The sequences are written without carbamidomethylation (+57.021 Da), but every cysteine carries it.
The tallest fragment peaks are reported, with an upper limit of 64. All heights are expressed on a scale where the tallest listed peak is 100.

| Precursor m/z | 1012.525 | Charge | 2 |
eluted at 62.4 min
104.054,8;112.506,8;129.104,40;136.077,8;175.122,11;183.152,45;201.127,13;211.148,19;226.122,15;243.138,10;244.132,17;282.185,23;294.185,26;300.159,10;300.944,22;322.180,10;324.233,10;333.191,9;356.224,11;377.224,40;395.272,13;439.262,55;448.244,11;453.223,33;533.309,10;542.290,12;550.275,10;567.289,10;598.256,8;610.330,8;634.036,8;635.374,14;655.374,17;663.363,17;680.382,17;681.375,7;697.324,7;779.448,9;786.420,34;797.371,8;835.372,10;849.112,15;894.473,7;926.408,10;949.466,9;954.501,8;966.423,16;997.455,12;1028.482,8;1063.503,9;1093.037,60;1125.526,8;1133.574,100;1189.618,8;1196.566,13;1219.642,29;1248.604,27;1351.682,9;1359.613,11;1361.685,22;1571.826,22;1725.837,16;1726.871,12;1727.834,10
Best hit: (-17.03)-QPLMPILDPSPFSGEEKR (high)
Formula: C91H142N22O28S; Theoretical neutral mass: 2023.0085 Da; Source protein: 2-succinyl-5-enolpyruvyl-6-hydroxy-3-cyclohexene-1-carboxylate synthase (menD, A0A1D2LSD9); Species: Brochothrix thermosphacta; Neutral mass: 2023.035 Da; Residues whose order the peaks leave open: Q1-L3, P9-K17
Assignments: 104.054 [imm. M] | 175.122 [y1+] | 294.185 [a3+] | 322.180 [b3+] | 324.233 [internal-PIL] | 439.262 [internal-PILD] | 453.223 [b4+] | 550.275 [b5+] | 567.289 [y10++] | 663.363 [b6+] | 786.420 [y14++] | 1133.574 [y10+] | 1248.604 [y11+] | 1361.685 [y12+] | 1571.826 [y14+]

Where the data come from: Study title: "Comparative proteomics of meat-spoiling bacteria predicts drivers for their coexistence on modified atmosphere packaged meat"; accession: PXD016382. Sample conditions: material: bacterial cells; medium: meat simulation medium; time: exponential growth phase. The digesting enzyme was trypsin. Mass spectrometer: Q Exactive HF-X. Fragmentation method: HCD.